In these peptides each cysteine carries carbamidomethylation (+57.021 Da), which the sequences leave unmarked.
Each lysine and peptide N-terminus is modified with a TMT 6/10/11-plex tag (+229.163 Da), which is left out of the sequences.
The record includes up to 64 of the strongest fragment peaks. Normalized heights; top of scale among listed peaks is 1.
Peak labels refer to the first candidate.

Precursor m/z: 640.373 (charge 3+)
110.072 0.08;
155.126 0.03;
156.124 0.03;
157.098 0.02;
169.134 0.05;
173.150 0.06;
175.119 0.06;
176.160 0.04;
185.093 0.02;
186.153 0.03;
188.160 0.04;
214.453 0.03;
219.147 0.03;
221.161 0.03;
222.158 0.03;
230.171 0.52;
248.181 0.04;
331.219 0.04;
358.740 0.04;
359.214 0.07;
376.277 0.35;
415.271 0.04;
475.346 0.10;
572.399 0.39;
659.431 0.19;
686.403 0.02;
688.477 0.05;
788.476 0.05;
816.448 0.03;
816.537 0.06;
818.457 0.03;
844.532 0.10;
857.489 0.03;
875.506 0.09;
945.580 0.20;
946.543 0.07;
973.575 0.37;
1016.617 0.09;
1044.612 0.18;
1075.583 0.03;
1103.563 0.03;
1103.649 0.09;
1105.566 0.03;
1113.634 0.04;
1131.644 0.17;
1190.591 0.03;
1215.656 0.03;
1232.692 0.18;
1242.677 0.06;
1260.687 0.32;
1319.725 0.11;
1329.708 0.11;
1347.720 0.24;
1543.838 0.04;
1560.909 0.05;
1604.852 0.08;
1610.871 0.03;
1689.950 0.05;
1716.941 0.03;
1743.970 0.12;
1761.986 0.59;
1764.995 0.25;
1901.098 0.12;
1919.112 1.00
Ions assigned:
SP-CO internal: 157.098
SP internal: 185.093
tag ion: 230.171
a1: 331.219
b2^2: 358.740
b1: 359.214
y1: 376.277
y2: 475.346
y3: 572.399
y4: 659.431
KQEA internal: 686.403
a2: 688.477
y5: 788.476
a3: 816.537
b3: 844.532
y6-H2O: 857.489
y6: 875.506
a4: 945.580
y7: 946.543
b4: 973.575
a5: 1016.617
b5: 1044.612
y8: 1075.583
a6: 1103.649
b6-H2O: 1113.634
b6: 1131.644
a7: 1232.692
b7-H2O: 1242.677
b7: 1260.687
a8: 1319.725
b8-H2O: 1329.708
b8: 1347.720
b10: 1543.838
y10: 1560.909
p: 1919.112
ID: EKQEASESPVK - 0.99
Modifications: only the fixed ones
Elemental formula: C75[13C]12H146N17[15N]3O27
Monoisotopic mass: 1918.0980 Da
Cleavages seen: 10 of 10
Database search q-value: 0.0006
Protein: Forkhead box protein K2 (FOXK2, Q01167)
Measured neutral mass: 1918.097 Da
Order taken from the database: none

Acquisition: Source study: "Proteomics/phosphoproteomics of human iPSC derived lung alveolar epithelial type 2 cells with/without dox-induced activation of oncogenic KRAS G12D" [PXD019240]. The material is from Homo sapiens. Experimental condition: strain: iPSC line with NKX2-1 GFP and SFTPC tdTomato reporters; material: iPSC-derived alveolar epithelial type 2 cells; genotype: doxycycline-inducible KRAS G12D in AAVS1; extract: whole proteome; tmt mix: doxycycline vs vehicle. The digest was prepared with trypsin. MS used: Q Exactive HF-X. The peak lists were processed by MaxQuant, which moves fragments of known charge to their 1+ m/z.